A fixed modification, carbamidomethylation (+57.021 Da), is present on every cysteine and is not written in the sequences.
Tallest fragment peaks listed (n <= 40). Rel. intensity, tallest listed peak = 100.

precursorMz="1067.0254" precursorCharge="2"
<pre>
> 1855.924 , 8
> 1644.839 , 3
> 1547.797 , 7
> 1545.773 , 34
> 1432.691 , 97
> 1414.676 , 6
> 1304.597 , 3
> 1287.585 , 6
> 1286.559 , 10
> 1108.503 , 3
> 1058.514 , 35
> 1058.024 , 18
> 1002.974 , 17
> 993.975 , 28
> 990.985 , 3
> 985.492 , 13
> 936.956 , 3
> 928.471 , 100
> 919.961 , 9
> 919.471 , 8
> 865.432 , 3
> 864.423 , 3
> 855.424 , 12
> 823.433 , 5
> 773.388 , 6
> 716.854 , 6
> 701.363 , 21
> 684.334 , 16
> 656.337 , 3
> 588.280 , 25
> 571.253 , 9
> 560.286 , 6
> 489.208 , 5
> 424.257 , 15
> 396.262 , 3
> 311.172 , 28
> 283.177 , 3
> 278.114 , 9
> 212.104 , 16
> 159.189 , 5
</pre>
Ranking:
  YNPNVLPVQCTGKRDEDK - 90%
Modifications: only the fixed ones; Formula: C90H145N27O31S; Monoisotopic mass: 2132.0321 Da; Mass error: +2.0 ppm; Matched intensity: 86%; Taxon: Mus musculus; Measured neutral mass: 2132.036 Da; Order not shown by the fragments: P3-N4, P7-Q9, C10-D17
Marked peaks:
<pre>
> 1855.924 , 8 y(16)+
> 1644.839 , 3 y(14)+
> 1547.797 , 7 unassigned
> 1545.773 , 34 y(13)+
> 1432.691 , 97 y(12)+
> 1414.676 , 6 y(12)-H2O+
> 1304.597 , 3 unassigned
> 1287.585 , 6 unassigned
> 1286.559 , 10 unassigned
> 1108.503 , 3 y(9)+
> 1058.514 , 35 p-NH3++
> 1058.024 , 18 p-H2O++
> 1002.974 , 17 unassigned
> 993.975 , 28 b(17)++
> 990.985 , 3 unassigned
> 985.492 , 13 y(17)++
> 936.956 , 3 unassigned
> 928.471 , 100 y(16)++
> 919.961 , 9 y(16)-NH3++
> 919.471 , 8 y(16)-H2O++
> 865.432 , 3 unassigned
> 864.423 , 3 unassigned
> 855.424 , 12 unassigned
> 823.433 , 5 unassigned
> 773.388 , 6 y(13)++
> 716.854 , 6 y(12)++
> 701.363 , 21 b(6)+
> 684.334 , 16 b(6)-NH3+
> 656.337 , 3 unassigned
> 588.280 , 25 b(5)+
> 571.253 , 9 b(5)-NH3+
> 560.286 , 6 a(5)+
> 489.208 , 5 b(4)+
> 424.257 , 15 int. PNVL
> 396.262 , 3 unassigned
> 311.172 , 28 int. PNV
> 283.177 , 3 unassigned
> 278.114 , 9 b(2)+
> 212.104 , 16 int. NP
> 159.189 , 5 unassigned
</pre>

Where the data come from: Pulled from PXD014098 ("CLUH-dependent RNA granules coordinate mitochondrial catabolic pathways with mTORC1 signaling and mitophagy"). Biological source: Mus musculus. The study asks how the mRNA-binding protein CLUH organises mitochondrial metabolism in liver cells in response to nutrients. Label-free proteomics compared primary hepatocytes from liver-specific Cluh knockout mice and wild-type littermates, under basal glucose-rich medium and after 2 h of HBSS starvation. Sample details: material: primary hepatocytes; genotype: liver-specific Cluh knockout. enzyme=trypsin. Acquired on Q Exactive with HCD.